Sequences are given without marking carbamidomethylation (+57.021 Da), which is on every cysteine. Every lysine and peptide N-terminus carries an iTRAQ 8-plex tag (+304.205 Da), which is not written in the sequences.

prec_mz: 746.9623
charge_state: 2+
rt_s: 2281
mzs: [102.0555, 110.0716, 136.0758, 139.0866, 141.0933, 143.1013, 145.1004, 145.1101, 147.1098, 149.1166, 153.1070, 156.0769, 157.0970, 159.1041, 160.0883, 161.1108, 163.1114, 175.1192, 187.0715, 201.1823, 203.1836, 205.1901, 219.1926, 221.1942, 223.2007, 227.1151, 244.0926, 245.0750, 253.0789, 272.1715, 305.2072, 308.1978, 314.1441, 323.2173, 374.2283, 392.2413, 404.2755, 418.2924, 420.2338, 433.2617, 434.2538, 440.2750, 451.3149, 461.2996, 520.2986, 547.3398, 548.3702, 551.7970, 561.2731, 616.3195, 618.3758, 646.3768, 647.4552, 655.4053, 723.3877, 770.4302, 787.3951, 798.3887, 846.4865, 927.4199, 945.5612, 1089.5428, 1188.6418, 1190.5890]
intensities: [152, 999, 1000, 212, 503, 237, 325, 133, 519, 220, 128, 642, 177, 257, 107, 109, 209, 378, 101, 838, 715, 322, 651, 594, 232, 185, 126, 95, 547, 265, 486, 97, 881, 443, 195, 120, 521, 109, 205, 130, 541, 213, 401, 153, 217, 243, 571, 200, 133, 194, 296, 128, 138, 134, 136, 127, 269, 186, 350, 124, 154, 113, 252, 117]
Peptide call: EIAIDVPK (0.90)
Calculated monoisotopic mass: 1491.9122 Da; Explained intensity: 14%; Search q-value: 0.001; From protein: Band 7 domain-containing protein (C7M84_011283, A0A423T1S0); Protein positions: 83-90; Taxon: Penaeus vannamei; Measured neutral mass: 1491.910 Da; Residues whose order the peaks leave open: I4-D5
Fragment annotation: {"Imm-E": 102.06, "b1": 434.25, "y1": 451.31, "b2": 547.34, "y2": 548.37, "b3": 618.38, "b5": 846.49, "b6": 945.56}

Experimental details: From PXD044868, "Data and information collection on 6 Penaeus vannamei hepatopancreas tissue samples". Taxon: Penaeus vannamei. The protease used was trypsin. Which instrument? Q Exactive HF.